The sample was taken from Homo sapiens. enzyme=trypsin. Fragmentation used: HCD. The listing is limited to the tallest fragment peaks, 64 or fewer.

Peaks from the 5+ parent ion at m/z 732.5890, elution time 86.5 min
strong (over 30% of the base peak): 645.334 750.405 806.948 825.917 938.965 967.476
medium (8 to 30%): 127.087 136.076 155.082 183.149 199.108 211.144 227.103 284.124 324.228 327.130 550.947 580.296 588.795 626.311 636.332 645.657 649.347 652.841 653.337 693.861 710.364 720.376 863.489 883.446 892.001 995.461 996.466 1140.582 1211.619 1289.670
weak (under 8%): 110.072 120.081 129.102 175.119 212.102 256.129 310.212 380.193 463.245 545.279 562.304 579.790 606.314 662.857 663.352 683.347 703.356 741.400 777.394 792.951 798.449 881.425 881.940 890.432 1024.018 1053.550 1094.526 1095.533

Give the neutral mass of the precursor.
3657.909 Da, which is the difference m/z − 1.00728 multiplied by 5.

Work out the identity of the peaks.
y(1) = 175.12, y(3) = 463.25, y(5) = 649.35, y(6) = 720.38, y(7) = 883.45, y(9) = 1053.55, y(10) = 1140.58, y(11) = 1211.62, y(11)++ = 606.31, y(12)++ = 662.86, y(14)++ = 777.39, y(15)++ = 825.92, y(15)+++ = 550.95, y(16)++ = 890.43, y(17)++ = 938.97, y(17)+++ = 626.31, y(18)++ = 967.48, y(19)++ = 1024.02, b(6) = 710.36, b(10)++ = 545.28, b(11)++ = 588.80, b(12) = 1289.67, b(12)++ = 645.33, b(13)++ = 693.86, b(14)++ = 750.41, b(15)++ = 806.95, b(16)++ = 863.49, b(17)++ = 892.00, y(6)-NH3 = 703.36, y(16)-H2O++ = 881.43, b(11)-H2O++ = 579.79, b(12)-H2O++ = 636.33, b(14)-H2O++ = 741.40, PG-CO internal = 127.09, PG internal = 155.08, LP-CO internal = 183.15, EP-CO internal = 199.11, LP internal = 211.14, PN internal = 212.10, EP internal = 227.10, EPG internal = 284.12, LPL internal = 324.23, PND internal = 327.13, PGPQ internal = 380.19, imm H = 110.07, imm Y = 136.08, b(11)-H2O++ M+1 = 580.30

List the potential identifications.
KMHLAEPGPQSLPLLLGPEPNDLASGLYASVC(+57.02)KR (0.99)

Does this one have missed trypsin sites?
The number of missed sites is 2: after K1 and K33.

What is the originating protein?
Docking protein 3 (DOK3, Q7L591), residues 354 to 387.